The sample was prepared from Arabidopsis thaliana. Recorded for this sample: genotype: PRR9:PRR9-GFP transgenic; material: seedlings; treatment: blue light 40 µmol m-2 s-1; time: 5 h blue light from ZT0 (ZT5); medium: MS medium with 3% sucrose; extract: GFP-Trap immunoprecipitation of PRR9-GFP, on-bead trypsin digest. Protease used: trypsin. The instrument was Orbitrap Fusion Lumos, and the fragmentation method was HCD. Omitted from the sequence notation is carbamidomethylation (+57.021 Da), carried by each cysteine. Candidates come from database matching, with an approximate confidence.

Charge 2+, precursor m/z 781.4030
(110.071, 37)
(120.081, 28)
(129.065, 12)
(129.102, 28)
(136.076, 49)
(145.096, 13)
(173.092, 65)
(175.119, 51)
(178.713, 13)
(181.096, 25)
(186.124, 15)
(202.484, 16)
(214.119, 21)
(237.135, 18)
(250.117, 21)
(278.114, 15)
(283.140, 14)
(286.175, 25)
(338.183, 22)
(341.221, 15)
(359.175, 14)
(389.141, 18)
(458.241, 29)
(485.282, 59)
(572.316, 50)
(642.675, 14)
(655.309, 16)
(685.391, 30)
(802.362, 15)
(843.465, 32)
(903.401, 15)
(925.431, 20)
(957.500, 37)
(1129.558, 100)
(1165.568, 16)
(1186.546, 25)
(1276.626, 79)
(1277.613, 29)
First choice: TAIFGDNGTISPGGVR
Match probability: 0.99
Modified residues: none
Calculated monoisotopic mass: 1560.7896 Da
Precursor mass error: +1.2 ppm
Explained intensity: 53%
Bond coverage: 9 of 15
Neutral mass: 1560.791 Da
Order not shown by the fragments: T1-A2, G5-D6, G8-T9, P12-V15
Ion assignments:
120.081  imm F
145.096  a2
173.092  b2
175.119  y1
214.119  int(GGV)
286.175  b3
485.282  y5
572.316  y6
685.391  y7
843.465  y9
957.500  y10
1129.558  y12
1276.626  y13